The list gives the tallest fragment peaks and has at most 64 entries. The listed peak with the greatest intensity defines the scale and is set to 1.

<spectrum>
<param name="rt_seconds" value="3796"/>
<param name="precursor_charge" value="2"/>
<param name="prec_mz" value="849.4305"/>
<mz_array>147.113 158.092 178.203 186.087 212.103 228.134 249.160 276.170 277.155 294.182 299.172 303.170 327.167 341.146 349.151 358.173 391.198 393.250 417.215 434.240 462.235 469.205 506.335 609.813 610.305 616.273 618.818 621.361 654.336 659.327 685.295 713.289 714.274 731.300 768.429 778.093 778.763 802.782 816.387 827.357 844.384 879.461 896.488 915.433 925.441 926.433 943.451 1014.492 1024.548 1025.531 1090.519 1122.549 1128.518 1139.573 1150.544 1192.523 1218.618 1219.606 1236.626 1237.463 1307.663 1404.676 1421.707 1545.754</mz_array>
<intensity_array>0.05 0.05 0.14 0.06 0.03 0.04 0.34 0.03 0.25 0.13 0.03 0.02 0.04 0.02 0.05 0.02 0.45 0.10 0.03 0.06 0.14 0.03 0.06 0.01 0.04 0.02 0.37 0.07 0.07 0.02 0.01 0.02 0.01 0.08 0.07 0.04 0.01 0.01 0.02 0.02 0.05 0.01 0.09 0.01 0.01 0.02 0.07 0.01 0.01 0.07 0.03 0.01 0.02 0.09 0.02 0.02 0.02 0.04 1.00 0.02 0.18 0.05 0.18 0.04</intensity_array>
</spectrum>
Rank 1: YLNAPNEQFDIVFK
Match confidence: very high
Elemental formula: C80H116N18O23
Share of listed intensity explained: 85%
Cleavages seen: 12 of 13
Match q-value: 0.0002
Peak annotations:
- y1, 147.113
- y2, 294.182
- y3, 393.250
- y4, 506.335
- y5, 621.361
- y6, 768.429
- y7, 896.488
- y8, 1025.531
- y9, 1139.573
- y10, 1236.626
- y10^2, 618.818
- y11, 1307.663
- y11^2, 654.336
- y12, 1421.707
- b2, 277.155
- b3, 391.198
- b4, 462.235
- b10, 1192.523
- b12, 1404.676
- y2-H2O, 276.170
- y7-NH3, 879.461
- y9-NH3, 1122.549
- y10-H2O, 1218.618
- y10-NH3, 1219.606
- y10-H2O^2, 609.813
- y10-NH3^2, 610.305
- a2, 249.160
- a4, 434.240
- internal-NA-CO, 158.092
- internal-NA, 186.087
- internal-PN, 212.103
- internal-LN, 228.134
- internal-LNA, 299.172
- internal-PNE, 341.146
- internal-PNEQ, 469.205
- internal-PNEQF, 616.273
- internal-PNEQFD, 731.300

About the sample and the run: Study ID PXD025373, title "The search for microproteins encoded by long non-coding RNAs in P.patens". Sample organism: Physcomitrium patens. Peptidomic mass spectrometry of the moss Physcomitrella patens was used to validate translation of small open reading frames predicted in long non-coding RNAs. Sample conditions: material: gametophore; extract: endogenous peptides. The peptides were measured without protease digestion. Fragment spectra were generated by HCD and measured on Q Exactive HF.